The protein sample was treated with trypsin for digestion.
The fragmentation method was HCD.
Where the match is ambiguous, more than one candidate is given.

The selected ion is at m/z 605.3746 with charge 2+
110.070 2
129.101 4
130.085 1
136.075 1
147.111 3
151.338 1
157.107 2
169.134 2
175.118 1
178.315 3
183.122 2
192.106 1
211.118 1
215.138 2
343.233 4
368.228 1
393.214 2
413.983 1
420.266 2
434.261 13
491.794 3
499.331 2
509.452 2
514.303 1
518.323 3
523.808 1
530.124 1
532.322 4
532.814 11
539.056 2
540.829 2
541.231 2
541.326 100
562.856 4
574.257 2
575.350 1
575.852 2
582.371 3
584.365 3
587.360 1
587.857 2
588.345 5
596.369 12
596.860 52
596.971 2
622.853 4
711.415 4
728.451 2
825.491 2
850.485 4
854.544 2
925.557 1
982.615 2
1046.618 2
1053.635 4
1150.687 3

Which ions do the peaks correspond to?
precursor-NH3++	596.860
b7++	434.261
precursor-H2O++	596.369
b6	711.415
b7-NH3	850.485
y1-H2O	129.101
y9	1053.635
b9++	532.322
y3	343.233
y9-H2O++	518.323
y1	147.111
b5	582.371
y4	499.331
b9-NH3	1046.618
y7	854.544
b9-NH3++	523.808
y1-NH3	130.085
b2-NH3	211.118

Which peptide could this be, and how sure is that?
RAQLLERPVK
Confidence: very strong, 99%
Alternatives: none